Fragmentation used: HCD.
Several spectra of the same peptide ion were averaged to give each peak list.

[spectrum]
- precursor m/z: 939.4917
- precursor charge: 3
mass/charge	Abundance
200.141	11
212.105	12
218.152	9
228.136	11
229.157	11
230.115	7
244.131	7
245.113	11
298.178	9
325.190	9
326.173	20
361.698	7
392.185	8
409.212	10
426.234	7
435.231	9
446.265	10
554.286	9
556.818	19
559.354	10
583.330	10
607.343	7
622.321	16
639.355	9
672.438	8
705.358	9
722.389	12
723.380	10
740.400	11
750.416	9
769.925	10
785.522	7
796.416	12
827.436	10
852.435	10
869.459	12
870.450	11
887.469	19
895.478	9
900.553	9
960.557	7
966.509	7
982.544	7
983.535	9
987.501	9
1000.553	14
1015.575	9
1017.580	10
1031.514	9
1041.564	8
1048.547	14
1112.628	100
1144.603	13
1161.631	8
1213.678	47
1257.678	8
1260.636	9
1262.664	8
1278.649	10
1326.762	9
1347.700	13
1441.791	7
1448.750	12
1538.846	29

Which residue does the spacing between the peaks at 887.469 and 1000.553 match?
Observed 113.084, residue mass 113.084, matched to leucine or isoleucine (L/I).

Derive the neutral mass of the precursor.
Mass (neutral) 2815.453 Da, computed as (m/z − 1.00728) × 3.

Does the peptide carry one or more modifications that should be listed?
No reportable modification.

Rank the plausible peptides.
1. QVSPNLTFIYDPDITPDDLLLEVAK (99%)

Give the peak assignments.
200.141  a2
212.105  int(PN)
218.152  y2
228.136  b2
325.190  int(PNL)
326.173  int(PDI)
392.185  int(IYD)
426.234  int(PNLT)
446.265  y4
554.286  int(PDDLL)
556.818  y10 2+
559.354  y5
607.343  y11 2+
622.321  b6-NH3
639.355  b6
672.438  y6
722.389  b7-H2O
723.380  b7-NH3
740.400  b7
769.925  y14 2+
785.522  y7
827.436  y15 2+
869.459  b8-H2O
870.450  b8-NH3
887.469  b8
900.553  y8
982.544  b9-H2O
983.535  b9-NH3
1000.553  b9
1015.575  y9
1112.628  y10
1213.678  y11
1260.636  b11-H2O
1278.649  b11
1326.762  y12
1441.791  y13
1538.846  y14

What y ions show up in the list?
y2, y4, y5, y6, y7, y8, y9, y10, y11, y12, y13, y14 and y15.